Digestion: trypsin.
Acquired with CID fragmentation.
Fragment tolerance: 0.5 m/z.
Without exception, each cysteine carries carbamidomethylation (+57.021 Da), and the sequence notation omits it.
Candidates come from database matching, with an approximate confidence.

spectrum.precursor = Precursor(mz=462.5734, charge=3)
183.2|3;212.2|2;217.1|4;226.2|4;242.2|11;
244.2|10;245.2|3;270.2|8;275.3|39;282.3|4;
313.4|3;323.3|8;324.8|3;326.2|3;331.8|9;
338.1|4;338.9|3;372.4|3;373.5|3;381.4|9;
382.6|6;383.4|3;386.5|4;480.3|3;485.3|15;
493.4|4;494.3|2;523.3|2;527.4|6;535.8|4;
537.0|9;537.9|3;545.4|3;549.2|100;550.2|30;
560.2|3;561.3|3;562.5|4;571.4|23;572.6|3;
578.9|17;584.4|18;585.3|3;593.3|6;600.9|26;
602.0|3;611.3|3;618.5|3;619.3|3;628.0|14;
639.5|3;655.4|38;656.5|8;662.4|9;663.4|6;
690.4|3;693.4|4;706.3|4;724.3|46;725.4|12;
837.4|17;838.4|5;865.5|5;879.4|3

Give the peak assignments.
549.2 (y4), 724.3 (b6), 275.3 (y4^2+), 550.2 (y4 13C), 571.4 (y9^2+), 837.4 (b7), 628.0 (y10^2+), 725.4 (b6 13C), 331.8 (y5^2+), 381.4 (y6^2+ or y9^3+), 662.4 (y5), 838.4 (b7 13C), 338.1 (y2), 217.1 (a2)

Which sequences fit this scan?
1) MINHEVLPNYR - firm, 99%

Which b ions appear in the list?
b6 and b7.

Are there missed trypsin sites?
Missed sites: 0.

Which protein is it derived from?
Enterochelin esterase (B9G79_10780, A0A1Z3N965, Bdellovibrio bacteriovorus), residues 1 to 11.

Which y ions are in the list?
y2, y4, y5, y9 and y10.